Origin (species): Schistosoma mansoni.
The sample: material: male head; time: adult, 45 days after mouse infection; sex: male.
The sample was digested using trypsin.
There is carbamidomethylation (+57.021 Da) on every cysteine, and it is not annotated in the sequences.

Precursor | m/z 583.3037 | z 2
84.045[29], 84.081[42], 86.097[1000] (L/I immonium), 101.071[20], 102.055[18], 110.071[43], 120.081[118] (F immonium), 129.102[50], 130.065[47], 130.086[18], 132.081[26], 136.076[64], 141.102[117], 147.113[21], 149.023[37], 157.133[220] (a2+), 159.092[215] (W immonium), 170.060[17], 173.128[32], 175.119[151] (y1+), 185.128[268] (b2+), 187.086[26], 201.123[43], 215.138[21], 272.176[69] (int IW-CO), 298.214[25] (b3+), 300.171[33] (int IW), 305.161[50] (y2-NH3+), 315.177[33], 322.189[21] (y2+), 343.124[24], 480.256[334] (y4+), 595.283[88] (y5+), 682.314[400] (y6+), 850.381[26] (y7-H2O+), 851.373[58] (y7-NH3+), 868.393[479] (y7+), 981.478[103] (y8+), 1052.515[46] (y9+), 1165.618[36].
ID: LAIWSDSAFR
P(correct): 99%
Could also be: -
Modified residues: none | Molecular formula: C54H80N14O15 | Precursor mass error: +0.1 ppm | Matched intensity: 83% | Bond coverage: 8 of 9 | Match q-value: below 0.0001 | Neutral mass: 1164.593 Da | Stretches of unproven order: S7-A8